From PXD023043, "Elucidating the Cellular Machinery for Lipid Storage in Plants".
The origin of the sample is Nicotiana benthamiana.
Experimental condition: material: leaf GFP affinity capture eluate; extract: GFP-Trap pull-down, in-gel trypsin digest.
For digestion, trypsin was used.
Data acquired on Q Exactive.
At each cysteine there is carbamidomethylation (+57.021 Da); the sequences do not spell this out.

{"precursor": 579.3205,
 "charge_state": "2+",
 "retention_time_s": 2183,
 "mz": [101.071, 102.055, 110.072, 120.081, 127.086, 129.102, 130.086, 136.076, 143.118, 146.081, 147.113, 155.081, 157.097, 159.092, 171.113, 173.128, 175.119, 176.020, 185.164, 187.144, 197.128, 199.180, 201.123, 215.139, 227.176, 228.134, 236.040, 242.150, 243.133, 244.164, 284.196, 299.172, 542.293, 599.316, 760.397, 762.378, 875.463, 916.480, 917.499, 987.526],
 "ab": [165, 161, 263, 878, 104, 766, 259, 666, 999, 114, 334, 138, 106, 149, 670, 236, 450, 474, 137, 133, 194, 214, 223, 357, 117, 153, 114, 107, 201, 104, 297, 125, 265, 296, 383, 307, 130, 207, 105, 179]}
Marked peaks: y1 +K (147.113); y6 (760.397); y8 +GV (916.480); y9 +A (987.526); b2 +GL (171.113); b3 +A (242.150); b4 +G (299.172); y1-H2O (129.102); y1-NH3 (130.086); y10-NH3²⁺ (542.293); a2 (143.118); int. GV (157.097); int. AGV (228.134); Imm-E (102.055); Imm-H (110.072); Imm-F (120.081)
Proposed peptide: GLAGVFESHLK - near certain, 99%
Precursor mass error: +2.1 ppm
Cleavages seen: 5 of 10
Observed mass: 1156.626 Da
Order not shown by the fragments: G1-L2, F6-L10
Likely also present: GILLYGPPGSGK (2+, m/z 579.83): b3 (284.196); y7 (599.316); y8 (762.378); y9 (875.463)